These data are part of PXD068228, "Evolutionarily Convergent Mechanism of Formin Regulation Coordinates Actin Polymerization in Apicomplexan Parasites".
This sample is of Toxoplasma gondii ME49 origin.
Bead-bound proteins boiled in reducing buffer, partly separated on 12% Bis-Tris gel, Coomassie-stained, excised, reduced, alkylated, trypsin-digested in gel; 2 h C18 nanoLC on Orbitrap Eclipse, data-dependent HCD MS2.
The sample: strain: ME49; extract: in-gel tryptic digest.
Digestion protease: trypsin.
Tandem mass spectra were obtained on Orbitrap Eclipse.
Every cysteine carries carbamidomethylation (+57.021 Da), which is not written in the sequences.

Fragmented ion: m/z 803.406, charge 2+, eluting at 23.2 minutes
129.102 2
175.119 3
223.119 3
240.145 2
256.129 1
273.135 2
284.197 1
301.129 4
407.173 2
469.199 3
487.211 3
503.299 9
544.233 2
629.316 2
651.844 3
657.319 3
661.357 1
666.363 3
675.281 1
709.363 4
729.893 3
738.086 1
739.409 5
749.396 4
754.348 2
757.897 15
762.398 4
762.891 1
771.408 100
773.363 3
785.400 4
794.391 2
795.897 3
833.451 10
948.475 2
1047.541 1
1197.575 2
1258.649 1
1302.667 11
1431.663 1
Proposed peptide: M[Oxidation]RPGTVDATTGTGLGR
Assignment confidence: 99%
Modifications: oxidation on M1
Intensity explained: 70%
Bond coverage: 9 of 15
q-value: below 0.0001
Organism: Toxoplasma gondii
Ions assigned: 175.119 is y1+ | 240.145 is b2-CH4SO+ | 256.129 is internal PGT | 503.299 is y5+ | 651.844 is y14++ | 661.357 is y7+ | 709.363 is b7-CH4SO+ | 729.893 is y15++ | 762.398 is y8+ | 771.408 is p-CH4SO++ | 773.363 is b7+ | 794.391 is p-H2O++ | 833.451 is y9+ | 948.475 is y10+ | 1047.541 is y11+ | 1302.667 is y14+ | 1431.663 is b15+